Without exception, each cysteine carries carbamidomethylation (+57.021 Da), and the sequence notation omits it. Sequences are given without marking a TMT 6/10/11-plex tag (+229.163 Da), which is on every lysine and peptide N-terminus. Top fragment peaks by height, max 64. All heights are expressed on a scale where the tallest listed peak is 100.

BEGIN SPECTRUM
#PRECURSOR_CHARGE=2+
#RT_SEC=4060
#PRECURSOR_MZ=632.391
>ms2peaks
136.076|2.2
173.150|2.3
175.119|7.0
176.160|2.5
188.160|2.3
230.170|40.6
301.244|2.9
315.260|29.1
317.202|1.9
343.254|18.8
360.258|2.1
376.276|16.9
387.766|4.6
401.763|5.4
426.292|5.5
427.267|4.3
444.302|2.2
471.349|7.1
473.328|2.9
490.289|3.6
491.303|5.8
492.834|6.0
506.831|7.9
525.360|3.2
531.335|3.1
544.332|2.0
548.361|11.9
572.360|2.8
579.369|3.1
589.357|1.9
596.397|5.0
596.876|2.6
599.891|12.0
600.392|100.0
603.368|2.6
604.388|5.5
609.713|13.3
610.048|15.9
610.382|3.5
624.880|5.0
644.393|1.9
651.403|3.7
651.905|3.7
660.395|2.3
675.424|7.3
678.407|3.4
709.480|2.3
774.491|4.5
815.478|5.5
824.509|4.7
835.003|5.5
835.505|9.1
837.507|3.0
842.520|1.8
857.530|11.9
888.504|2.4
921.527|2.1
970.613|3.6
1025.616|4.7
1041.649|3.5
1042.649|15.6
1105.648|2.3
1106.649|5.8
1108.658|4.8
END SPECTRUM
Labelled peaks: 376.28 [y1 +K] | 491.30 [y2 +D] | 604.39 [y3 +I] | 675.42 [y4 +A] | 774.49 [y5 +V] | 921.53 [y6 +M[+15.9949]] | 343.25 [b1 +I] | 490.29 [b2 +M[+15.9949]] | 589.36 [b3 +V] | 660.40 [b4 +A] | 888.50 [b6 +ID] | 857.53 [y6-CH4SO] | 426.29 [b2-CH4SO] | 525.36 [b3-CH4SO] | 596.40 [b4-CH4SO] | 709.48 [b5-CH4SO] | 824.51 [b6-CH4SO] | 315.26 [a1] | 600.39 [p-CH4SO++] | 230.17 [cleaved tag]
Top hit: IM[+15.9949]VAIDK (confidence 99%)
Modified residues: oxidation on M2; Theoretical neutral mass: 1262.7674 Da; Backbone bonds with an ion: 6 of 6; Observed mass: 1262.767 Da; Stretches of unproven order: none

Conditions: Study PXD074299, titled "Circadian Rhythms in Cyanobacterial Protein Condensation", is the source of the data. The sample was prepared from Synechococcus elongatus PCC 7942 = FACHB-805. Conditions of this sample: strain: PCC 7942; time: dusk; extract: insoluble pellet fraction. The enzyme used for digestion was trypsin. Mass spectrometer: Orbitrap Fusion Lumos. Fragmentation method: HCD.